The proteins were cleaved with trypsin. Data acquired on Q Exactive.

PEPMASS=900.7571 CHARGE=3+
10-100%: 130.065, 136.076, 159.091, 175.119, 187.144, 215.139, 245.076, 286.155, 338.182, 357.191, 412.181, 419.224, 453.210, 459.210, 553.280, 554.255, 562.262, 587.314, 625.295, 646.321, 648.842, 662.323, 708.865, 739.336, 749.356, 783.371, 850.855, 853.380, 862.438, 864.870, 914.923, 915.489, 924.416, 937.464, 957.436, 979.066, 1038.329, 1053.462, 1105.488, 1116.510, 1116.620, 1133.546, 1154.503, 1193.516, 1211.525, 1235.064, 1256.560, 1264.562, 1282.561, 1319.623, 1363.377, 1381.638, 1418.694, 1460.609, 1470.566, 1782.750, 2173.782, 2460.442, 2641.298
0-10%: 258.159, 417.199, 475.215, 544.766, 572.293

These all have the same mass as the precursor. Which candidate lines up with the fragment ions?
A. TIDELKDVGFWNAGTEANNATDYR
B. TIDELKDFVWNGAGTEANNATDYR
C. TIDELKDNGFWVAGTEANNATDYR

Option C. In terms of matched b and y ions, the counts are 16 for A, 16 for B and 19 for C.

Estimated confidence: firm, 99%
Peak annotations: 136.076 is imm(Y), 159.091 is imm(W), 175.119 is y1, 187.144 is a2, 215.139 is b2, 245.076 is int DE, 258.159 is int WV-CO, 286.155 is int WV, 338.182 is y2, 357.191 is int WVA, 453.210 is y3, 459.210 is b4, 554.255 is y4, 572.293 is b5, 625.295 is y5, 739.336 is y6, 853.380 is y7, 924.416 is y8, 1053.462 is y9, 1116.510 is b10-NH3, 1133.546 is b10, 1154.503 is y10, 1193.516 is y11-H2O, 1211.525 is y11, 1235.064 is y22-NH3^2+, 1264.562 is y12-H2O, 1282.561 is y12, 1319.623 is b11, 1381.638 is y13, 1418.694 is b12